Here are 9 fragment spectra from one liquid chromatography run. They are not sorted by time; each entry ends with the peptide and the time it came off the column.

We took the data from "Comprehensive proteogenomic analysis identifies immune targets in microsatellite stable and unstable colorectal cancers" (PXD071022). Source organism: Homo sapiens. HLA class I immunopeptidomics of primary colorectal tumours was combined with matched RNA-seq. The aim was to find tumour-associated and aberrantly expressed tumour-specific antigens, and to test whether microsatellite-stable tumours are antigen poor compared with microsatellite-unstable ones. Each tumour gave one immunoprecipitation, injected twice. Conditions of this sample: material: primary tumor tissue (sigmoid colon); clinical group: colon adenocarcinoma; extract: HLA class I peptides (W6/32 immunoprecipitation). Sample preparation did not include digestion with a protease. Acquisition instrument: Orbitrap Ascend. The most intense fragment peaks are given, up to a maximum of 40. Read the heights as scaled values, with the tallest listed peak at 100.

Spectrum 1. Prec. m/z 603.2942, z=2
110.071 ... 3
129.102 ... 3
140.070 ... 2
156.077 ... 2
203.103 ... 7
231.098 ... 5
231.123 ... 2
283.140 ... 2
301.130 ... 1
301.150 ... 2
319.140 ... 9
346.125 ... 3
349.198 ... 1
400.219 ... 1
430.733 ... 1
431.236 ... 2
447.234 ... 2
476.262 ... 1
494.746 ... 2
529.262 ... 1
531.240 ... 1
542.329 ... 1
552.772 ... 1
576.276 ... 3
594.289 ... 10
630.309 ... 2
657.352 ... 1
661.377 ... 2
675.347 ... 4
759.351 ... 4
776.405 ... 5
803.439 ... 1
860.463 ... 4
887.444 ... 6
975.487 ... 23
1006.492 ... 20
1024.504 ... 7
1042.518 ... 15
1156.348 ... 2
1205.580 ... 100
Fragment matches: 319.140 = y2 +HY, 447.234 = y3 +K, 576.276 = y4 +E, 675.347 = y5 +V, 803.439 = y6 +K, 860.463 = y7 +G, 430.733 = y7 2+, 975.487 = y8 +D, 552.772 = y9 2+ +E, 231.098 = b2 +TE, 346.125 = b3 +D, 531.240 = b5 +GK, 630.309 = b6 +V, 759.351 = b7 +E, 887.444 = b8 +K, 1024.504 = b9 +H, 301.130 = y2-H2O, 1006.492 = b9-H2O, 203.103 = a2, 594.289 = p-H2O 2+, 1205.580 = p, 301.150 = internal-DGK, 400.219 = internal-DGKV, 110.071 = imm(H)
Putative peptide: TEDGKVEKHY (99%)
RT: 12.1 min

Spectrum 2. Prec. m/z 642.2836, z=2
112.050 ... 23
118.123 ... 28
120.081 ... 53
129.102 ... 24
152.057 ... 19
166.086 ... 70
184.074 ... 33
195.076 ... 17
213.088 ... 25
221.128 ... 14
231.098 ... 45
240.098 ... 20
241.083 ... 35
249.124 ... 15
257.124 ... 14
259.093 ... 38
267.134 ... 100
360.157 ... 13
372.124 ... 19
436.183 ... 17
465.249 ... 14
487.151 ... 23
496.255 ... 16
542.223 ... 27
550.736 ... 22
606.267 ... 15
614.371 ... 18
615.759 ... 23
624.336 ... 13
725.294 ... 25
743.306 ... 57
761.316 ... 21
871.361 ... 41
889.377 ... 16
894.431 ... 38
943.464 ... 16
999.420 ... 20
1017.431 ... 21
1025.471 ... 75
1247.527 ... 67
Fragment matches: 166.086 = y1 +F, 267.134 = y2 +T, 894.431 = y7, 1025.471 = y8 +M, 259.093 = b2 +EE, 761.316 = b6, 889.377 = b7 +Q, 1017.431 = b8 +Q, 249.124 = y2-H2O, 241.083 = b2-H2O, 372.124 = b3-H2O, 487.151 = b4-H2O, 743.306 = b6-H2O, 871.361 = b7-H2O, 436.183 = b7-H2O 2+, 999.420 = b8-H2O, 550.736 = b9-H2O 2+, 231.098 = a2, 257.124 = internal-QQ, 120.081 = imm(F)
Putative peptide: EEMDKQQQTF (99%)
RT: 36.3 min

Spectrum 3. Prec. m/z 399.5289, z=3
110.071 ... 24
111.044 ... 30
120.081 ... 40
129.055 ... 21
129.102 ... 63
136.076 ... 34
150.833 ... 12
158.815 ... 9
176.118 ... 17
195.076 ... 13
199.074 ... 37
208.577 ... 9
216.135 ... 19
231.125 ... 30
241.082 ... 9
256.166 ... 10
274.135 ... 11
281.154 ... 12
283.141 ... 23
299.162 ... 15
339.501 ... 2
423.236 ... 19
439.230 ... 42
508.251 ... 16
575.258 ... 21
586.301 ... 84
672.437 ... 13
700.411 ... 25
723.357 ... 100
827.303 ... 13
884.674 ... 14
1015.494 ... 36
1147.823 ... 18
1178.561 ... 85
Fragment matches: 439.230 = y3 +TRY, 586.301 = y4 +F, 723.357 = y5 +H, 1015.494 = b8, 508.251 = b8 2+, 241.082 = b2-H2O, 216.135 = internal-SK, 110.071 = imm(H), 120.081 = imm(F), 136.076 = imm(Y)
Putative peptide: EESKHFTRY (99%)
RT: 21.3 min

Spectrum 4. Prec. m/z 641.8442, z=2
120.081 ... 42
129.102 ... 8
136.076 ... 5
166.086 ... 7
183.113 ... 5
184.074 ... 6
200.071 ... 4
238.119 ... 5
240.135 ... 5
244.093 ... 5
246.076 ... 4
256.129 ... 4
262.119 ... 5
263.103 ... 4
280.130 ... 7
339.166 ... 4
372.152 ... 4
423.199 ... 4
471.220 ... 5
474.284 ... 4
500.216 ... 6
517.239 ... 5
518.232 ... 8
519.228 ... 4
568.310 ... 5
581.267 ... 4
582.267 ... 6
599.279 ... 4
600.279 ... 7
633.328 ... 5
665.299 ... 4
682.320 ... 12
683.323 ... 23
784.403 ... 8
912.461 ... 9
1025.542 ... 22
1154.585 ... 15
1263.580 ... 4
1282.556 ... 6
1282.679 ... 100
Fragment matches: 166.086 = y1 +F, 784.403 = y6, 912.461 = y7 +Q, 1025.542 = y8 +L, 1154.585 = y9 +E, 240.135 = b2-H2O, 568.310 = b5-H2O, 633.328 = p-NH3 2+, 1282.679 = p, 120.081 = imm(F)
Putative peptide: KELQSDFLRF (99%)
RT: 85.7 min

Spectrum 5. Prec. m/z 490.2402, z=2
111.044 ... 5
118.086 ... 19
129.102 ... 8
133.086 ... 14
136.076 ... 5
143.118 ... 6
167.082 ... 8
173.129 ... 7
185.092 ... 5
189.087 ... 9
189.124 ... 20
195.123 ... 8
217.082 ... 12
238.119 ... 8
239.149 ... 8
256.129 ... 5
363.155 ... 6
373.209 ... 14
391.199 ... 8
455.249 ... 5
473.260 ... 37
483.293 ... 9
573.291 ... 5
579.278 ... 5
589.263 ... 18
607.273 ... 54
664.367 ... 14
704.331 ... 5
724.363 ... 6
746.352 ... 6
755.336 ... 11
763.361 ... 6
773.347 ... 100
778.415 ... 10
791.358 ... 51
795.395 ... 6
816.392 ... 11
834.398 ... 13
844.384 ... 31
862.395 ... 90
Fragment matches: 118.086 = y1 +V, 189.124 = y2 +A, 373.209 = y4 +PS, 391.199 = b3 +KFD, 607.273 = b5 +SE, 704.331 = b6 +P, 791.358 = b7 +S, 862.395 = b8 +A, 589.263 = b5-H2O, 773.347 = b7-H2O, 844.384 = b8-H2O, 579.278 = a5, 763.361 = a7, 834.398 = a8, 167.082 = internal-PS-H2O, 185.092 = internal-PS, 189.087 = internal-SE-CO, 217.082 = internal-SE, 238.119 = internal-PSA-H2O, 256.129 = internal-PSA
Putative peptide: KFDSEPSAV (99%)
RT: 39.0 min

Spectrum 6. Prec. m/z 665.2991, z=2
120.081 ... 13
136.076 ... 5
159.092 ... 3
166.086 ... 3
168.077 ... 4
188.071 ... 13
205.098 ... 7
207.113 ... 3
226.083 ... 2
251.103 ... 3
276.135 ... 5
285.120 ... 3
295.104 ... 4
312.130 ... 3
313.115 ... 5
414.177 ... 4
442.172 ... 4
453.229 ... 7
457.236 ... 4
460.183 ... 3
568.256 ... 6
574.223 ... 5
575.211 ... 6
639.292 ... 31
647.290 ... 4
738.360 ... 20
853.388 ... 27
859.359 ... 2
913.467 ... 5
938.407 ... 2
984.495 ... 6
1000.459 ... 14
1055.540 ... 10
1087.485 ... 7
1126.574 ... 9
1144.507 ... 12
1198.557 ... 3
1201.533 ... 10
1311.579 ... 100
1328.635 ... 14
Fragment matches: 166.086 = y1 +F, 453.229 = y3 +RM, 568.256 = y4 +D, 639.292 = y5 +A, 738.360 = y6 +V, 853.388 = y7 +D, 1000.459 = y8 +F, 1087.485 = y9 +S, 1144.507 = y10 +G, 1201.533 = y11 +G, 168.077 = b2-H2O, 226.083 = b3-NH3, 312.130 = b4-H2O, 313.115 = b4-NH3, 460.183 = b5-NH3, 574.223 = b6-H2O, 575.211 = b6-NH3, 859.359 = b9-H2O, 120.081 = imm(F)
Putative peptide: QGGSFDVADRMF (99%)
RT: 88.8 min

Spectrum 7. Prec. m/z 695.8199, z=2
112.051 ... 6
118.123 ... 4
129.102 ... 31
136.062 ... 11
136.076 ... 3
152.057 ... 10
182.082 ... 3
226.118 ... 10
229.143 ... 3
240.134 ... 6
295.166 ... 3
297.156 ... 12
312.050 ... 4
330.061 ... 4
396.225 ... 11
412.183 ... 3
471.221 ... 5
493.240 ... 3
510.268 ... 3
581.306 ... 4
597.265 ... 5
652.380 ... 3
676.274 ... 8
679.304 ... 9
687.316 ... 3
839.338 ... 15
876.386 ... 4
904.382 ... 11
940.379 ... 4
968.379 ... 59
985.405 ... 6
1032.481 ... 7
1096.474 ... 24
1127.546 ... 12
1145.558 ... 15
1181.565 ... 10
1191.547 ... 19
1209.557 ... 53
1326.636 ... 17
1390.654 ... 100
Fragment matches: 182.082 = y1 +Y, 295.166 = y2 +I, 676.274 = b5, 839.338 = b6 +Y, 968.379 = b7 +E, 1096.474 = b8 +K, 1209.557 = b9 +I, 471.221 = y7-NH3 2+, 904.382 = b7-CH4SO, 1032.481 = b8-CH4SO, 1145.558 = b9-CH4SO, 1191.547 = b9-H2O, 940.379 = a7, 1181.565 = a9, 136.076 = imm(Y)
Putative peptide: REM[+15.9949]ENYEKIY (99%)
RT: 43.3 min

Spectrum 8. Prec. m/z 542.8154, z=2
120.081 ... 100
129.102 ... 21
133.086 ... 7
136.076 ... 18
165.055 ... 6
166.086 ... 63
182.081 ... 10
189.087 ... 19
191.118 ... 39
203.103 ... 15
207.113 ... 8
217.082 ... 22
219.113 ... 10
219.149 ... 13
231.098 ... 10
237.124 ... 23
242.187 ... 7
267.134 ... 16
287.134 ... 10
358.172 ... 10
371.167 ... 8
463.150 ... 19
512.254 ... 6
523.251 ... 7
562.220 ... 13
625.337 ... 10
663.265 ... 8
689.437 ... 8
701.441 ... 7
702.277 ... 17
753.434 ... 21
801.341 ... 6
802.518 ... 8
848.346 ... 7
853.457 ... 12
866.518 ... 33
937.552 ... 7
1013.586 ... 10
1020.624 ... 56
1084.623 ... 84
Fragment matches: 166.086 = y1 +F, 237.124 = y2 +A, 512.254 = y4 +KM[+15.9949], 625.337 = y5 +I, 753.434 = y6 +K, 866.518 = y7 +I, 1013.586 = y8 +F, 219.113 = b2 +AF, 689.437 = y6-CH4SO, 802.518 = y7-CH4SO, 191.118 = a2, 1084.623 = p, 242.187 = internal-IK, 120.081 = imm(F)
Putative peptide: AFIKIKM[+15.9949]AF (99%)
Further peaks fit a co-eluting peptide: SEMDVTGQAF (2+), giving 217.082 = b2, 463.150 = b4, 523.251 = y5, 562.220 = b5, 663.265 = b6, 848.346 = b8
RT: 71.4 min

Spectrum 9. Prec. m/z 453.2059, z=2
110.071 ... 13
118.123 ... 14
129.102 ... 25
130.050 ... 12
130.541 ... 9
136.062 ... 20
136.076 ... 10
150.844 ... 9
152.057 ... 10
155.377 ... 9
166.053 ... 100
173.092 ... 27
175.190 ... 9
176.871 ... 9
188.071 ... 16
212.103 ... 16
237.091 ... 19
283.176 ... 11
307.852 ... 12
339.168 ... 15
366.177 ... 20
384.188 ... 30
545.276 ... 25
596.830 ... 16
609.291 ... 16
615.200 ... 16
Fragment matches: 166.053 = y1 +M[+15.9949], 237.091 = y2 +A, 212.103 = b2 +NP, 384.188 = b4 +AT, 173.092 = y2-CH4SO, 366.177 = b4-H2O
Putative peptide: NPATPSTAM[+15.9949] (99%)
RT: 17.8 min